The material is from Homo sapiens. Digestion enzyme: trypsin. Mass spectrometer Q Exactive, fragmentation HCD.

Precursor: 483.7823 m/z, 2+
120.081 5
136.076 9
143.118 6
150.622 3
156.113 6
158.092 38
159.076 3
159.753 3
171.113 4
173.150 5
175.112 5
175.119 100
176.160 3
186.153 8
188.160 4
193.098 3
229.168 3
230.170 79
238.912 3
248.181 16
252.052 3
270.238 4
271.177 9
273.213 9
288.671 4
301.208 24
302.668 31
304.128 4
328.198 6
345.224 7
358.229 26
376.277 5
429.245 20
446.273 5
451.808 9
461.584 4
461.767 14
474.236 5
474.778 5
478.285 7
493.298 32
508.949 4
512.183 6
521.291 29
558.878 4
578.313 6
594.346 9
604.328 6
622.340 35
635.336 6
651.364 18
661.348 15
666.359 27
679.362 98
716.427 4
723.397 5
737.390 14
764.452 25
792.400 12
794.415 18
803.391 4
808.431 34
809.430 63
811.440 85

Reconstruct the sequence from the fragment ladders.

The precursor ion at m/z 483.7823 carries charge 2+, so its neutral mass is 965.550 Da.

y series read C-terminus first; origin at water plus a proton (19.018):
y1 175.119: +156.101 = R
y3 345.224: +170.105 = perhaps A + V, or G + L/I (order unknown)
y4 446.273: +101.049 = T
y6 666.359: +220.086 = perhaps G + Y (order unknown)
Mass difference, last y ion to MH+: 300.20 = A with the terminal +229.16

b series, reading in from the N-terminus, initial value a proton (1.007):
b1 301.208: +300.201 = A with the terminal +229.16
b2 358.229: +57.021 = G
b3 521.291: +163.062 = Y
b4 622.340: +101.049 = T
b5 679.362: +57.022 = G
Delta (MH+ - H2O - last b): 269.18 = perhaps L/I + R (order unknown)

Joining the ladders at b 679.362 and y 175.119: 113.08 = L/I

The spectrum matches (tmt)-AGYTGLR, whose calculated mass is 965.550 Da. The ladders do not distinguish L from I.

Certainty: 99%
Ion assignments: 136.076 (Y immonium) | 143.118 (internal GL-CO) | 158.092 (y1-NH3) | 159.076 (internal TG) | 171.113 (internal GL) | 175.119 (y1) | 230.170 (tag ion) | 271.177 (y2-NH3) | 273.213 (a1) | 301.208 (b1) | 328.198 (y3-NH3) | 345.224 (y3) | 358.229 (b2) | 429.245 (y4-NH3) | 446.273 (y4) | 474.778 (precursor-H2O++) | 493.298 (a3) | 521.291 (b3) | 594.346 (a4) | 604.328 (b4-H2O) | 622.340 (b4) | 651.364 (a5) | 661.348 (b5-H2O) | 666.359 (y6) | 679.362 (b5)